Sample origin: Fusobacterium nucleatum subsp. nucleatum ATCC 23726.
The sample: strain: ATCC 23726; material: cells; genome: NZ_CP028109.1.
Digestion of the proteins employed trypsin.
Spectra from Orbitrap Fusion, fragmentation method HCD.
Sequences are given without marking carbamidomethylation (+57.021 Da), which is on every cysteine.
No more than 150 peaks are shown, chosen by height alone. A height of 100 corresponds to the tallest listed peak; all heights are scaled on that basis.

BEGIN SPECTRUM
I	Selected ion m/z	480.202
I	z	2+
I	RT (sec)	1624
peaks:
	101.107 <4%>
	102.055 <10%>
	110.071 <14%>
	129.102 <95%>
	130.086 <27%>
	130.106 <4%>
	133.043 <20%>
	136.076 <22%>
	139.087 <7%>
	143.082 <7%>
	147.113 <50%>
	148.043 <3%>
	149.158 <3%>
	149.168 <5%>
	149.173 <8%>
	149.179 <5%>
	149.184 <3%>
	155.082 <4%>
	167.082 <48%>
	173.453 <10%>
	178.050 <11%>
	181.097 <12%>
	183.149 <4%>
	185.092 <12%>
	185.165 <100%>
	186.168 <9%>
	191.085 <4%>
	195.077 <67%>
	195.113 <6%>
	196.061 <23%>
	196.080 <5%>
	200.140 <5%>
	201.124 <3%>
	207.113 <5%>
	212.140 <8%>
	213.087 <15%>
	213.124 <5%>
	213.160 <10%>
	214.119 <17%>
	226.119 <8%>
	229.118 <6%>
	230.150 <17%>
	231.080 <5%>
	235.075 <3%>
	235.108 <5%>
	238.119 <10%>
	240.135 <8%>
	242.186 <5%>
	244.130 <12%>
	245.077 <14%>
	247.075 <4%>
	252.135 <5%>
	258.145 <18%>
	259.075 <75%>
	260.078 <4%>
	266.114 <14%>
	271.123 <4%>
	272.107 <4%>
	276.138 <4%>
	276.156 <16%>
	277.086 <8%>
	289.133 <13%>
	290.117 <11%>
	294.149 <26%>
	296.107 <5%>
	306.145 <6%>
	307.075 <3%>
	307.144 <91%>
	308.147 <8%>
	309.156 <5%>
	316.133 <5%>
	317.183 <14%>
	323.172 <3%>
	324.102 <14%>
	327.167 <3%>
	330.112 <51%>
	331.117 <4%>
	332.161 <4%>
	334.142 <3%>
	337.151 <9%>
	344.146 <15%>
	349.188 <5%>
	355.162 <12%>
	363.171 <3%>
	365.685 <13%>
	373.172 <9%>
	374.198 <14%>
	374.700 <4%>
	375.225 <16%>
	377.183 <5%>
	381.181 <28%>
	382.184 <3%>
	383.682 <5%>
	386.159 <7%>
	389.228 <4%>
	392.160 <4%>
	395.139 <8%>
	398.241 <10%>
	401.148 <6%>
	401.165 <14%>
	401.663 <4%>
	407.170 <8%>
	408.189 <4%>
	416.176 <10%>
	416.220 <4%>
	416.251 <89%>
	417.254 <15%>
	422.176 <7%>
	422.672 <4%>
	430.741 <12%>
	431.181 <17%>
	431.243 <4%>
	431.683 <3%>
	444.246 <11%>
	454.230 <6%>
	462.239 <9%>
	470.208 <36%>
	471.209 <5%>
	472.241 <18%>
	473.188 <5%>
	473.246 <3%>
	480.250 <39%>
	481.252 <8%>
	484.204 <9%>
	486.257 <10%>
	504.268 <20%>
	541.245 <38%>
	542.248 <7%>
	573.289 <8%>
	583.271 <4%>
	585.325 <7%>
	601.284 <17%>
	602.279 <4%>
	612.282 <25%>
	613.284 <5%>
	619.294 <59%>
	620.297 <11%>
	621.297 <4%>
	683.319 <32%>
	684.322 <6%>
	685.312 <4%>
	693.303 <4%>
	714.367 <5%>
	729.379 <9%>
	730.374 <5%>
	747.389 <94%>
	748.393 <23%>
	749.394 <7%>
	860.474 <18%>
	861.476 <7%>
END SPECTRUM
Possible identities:
1) EM(+15.99)AAAYCK (secure, 99%)
Theoretical neutral mass: 958.3888 Da
Explained intensity: 34%
Cleavages seen: 6 of 7
Species: Fusobacterium nucleatum
Order not shown by the fragments: E1-M2
Annotation: 147.113: y1, 307.144: y2, 470.208: y3, 541.245: y4, 271.123: y4 2+, 612.282: y5, 683.319: y6, 277.086: b2, 129.102: y1-H2O, 130.086: y1-NH3, 289.133: y2-H2O, 290.117: y2-NH3, 407.170: y7-NH3 2+, 213.087: b2-CH4SO, 259.075: b2-H2O, 330.112: b3-H2O, 355.162: b4-CH4SO, 401.148: b4-H2O, 102.055: a1, 214.119: internal AAA, 306.145: internal AAY, 377.183: internal AAAY, 395.139: internal AYC, 101.107: imm(K), 133.043: imm(C(cam)), 136.076: imm(Y), 130.106: y1-H2O M+1, 260.078: b2-H2O M+1, 308.147: y2 M+1, 331.117: b3-H2O M+1, 471.209: y3 M+1, 542.248: y4 M+1, 613.284: y5 M+1, 684.322: y6 M+1
Further peaks fit a co-eluting peptide: VIKDEVEK (2+), giving 213.160: b2, 276.156: y2, 375.225: y3, 504.268: y4, 585.325: b5, 619.294: y5, 747.389: y6, 860.474: y7